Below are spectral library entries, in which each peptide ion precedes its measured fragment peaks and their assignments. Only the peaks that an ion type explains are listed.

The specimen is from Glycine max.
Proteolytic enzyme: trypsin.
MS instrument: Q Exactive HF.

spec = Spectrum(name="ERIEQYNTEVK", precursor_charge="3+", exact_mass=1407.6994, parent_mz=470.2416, mass=np.array([101.071,102.055,129.102,130.086,136.076,147.113,216.098,231.097,246.181,268.140,269.123,286.151,345.140,357.213,381.224,476.272,500.281,510.266,527.294,528.277,573.283,590.315,628.342,656.335,753.376]), abundance=np.array([22,17,26,17,100,34,16,12,30,21,14,16,9,10,21,16,10,16,9,36,12,23,8,36,10]), label=["immonium Q","a1","y1-H2O","y1-NH3","immonium Y","y1","int(NT)","int(TE)","y2","b2-H2O","b2-NH3","b2","int(NTE)","y3-H2O","b3-H2O","y4","a4","b4-H2O","int(RIEQ)","b4","y5-NH3","y5","a5","b5","y6"])
Estimated confidence: confident

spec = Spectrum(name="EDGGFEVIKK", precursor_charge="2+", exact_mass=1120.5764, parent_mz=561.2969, mass=np.array([84.045,84.081,86.097,102.055,120.081,129.102,130.086,147.113,217.082,227.066,242.186,257.197,275.207,277.117,284.088,341.108,388.293,391.158,487.359,488.175,616.404,617.223,877.513]), abundance=np.array([24,47,25,31,92,100,35,56,18,43,27,14,58,16,16,24,25,14,27,25,25,14,21]), label=["immonium E-H2O","immonium K-NH3","immonium L/I","a1","immonium F","y1-H2O","y1-NH3","y1","a2","b2-H2O","int(IK)","y2-H2O","y2","int(FE)","b3-H2O","b4-H2O","y3","int(GGFE)","y4","b5-H2O","y5","b6-H2O","y8"])
Estimated confidence: confident

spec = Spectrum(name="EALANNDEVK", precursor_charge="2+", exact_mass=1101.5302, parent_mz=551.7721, mass=np.array([84.045,84.081,86.097,102.055,129.102,130.086,147.113,157.133,173.092,183.076,185.128,201.087,229.094,246.181,296.160,357.212,359.119,473.161,490.248,604.292,701.301,718.336,772.341,789.374]), abundance=np.array([5,5,100,6,7,5,10,8,23,11,5,20,3,6,11,5,3,4,4,6,3,15,3,21]), label=["immonium E-H2O","immonium K-NH3","immonium L/I","a1","y1-H2O","y1-NH3","y1","int(AL-CO)","a2","b2-H2O","int(AL)","b2","int(NN)","y2","b3-H2O","y3-H2O","int(NDE)","int(NNDE)","y4","y5","y6-NH3","y6","y7-NH3","y7"])
Estimated confidence: confident